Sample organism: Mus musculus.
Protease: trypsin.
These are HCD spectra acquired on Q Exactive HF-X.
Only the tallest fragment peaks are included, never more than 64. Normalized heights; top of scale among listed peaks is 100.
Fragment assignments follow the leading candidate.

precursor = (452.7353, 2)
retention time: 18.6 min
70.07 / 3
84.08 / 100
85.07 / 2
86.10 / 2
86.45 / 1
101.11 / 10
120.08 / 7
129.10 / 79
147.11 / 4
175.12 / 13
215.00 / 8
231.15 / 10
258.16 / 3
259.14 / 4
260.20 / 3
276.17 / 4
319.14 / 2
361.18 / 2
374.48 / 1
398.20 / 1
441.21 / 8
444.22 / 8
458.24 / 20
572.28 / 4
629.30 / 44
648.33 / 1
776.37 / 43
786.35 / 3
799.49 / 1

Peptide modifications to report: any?
Negative.

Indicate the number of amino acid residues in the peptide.
Length: 8 residues.

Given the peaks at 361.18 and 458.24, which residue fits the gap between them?
Subtraction gives 97.06, which matches the residue mass of proline (P) (97.05).

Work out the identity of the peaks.
175.12 = y1 +R, 361.18 = y3 +GE, 458.24 = y4 +P, 572.28 = y5 +N, 629.30 = y6 +G, 776.37 = y7 +F, 276.17 = b2 +KF, 441.21 = y4-NH3, 258.16 = b2-H2O, 259.14 = b2-NH3, 101.11 = a1, 444.22 = p-NH3 2+, 319.14 = internal FGN, 70.07 = imm P, 84.08 = imm K-NH3, 120.08 = imm F

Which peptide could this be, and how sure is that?
#1 KFGNPGER, probability 99%